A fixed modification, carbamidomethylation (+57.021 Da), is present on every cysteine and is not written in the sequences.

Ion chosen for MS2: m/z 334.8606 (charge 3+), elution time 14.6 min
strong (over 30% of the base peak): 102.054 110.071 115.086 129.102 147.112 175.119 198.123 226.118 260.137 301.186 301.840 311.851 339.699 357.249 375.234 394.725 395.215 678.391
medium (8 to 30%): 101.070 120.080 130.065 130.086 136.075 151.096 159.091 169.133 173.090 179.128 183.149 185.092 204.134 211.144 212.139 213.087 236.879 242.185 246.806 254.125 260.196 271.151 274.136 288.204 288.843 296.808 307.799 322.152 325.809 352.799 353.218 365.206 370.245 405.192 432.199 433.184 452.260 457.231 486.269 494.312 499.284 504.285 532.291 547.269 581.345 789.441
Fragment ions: 147.11 -> y1 +K; 260.20 -> y2 +L; 357.25 -> y3 +P; 179.13 -> y3^2+; 494.31 -> y4 +H; 581.35 -> y5 +S; 678.39 -> y6 +P; 339.70 -> y6^2+; 452.26 -> y8^2+ +PQ; 301.84 -> y8^3+; 129.10 -> y1-H2O; 130.09 -> y1-NH3; 242.19 -> y2-H2O; 789.44 -> y7-NH3; 394.73 -> y7-H2O^2+; 395.22 -> y7-NH3^2+; 169.13 -> a2; 322.15 -> internal-PSH; 532.29 -> internal-PSHPL; 101.07 -> imm Q; 110.07 -> imm H
Peptide: VPQPSHPLK (confident)
Precursor mass error: -5.8 ppm
Backbone bonds with an ion: 7 of 8
Protein match: Disheveled-associated activator of morphogenesis 2 (DAAM2, Q86T65)
Taxon: Homo sapiens
Observed mass: 1001.560 Da

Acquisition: In terms of species, the sample is from Homo sapiens. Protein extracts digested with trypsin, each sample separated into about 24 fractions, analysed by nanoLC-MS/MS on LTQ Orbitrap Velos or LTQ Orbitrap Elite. Digest: trypsin. Fragmentation method: HCD.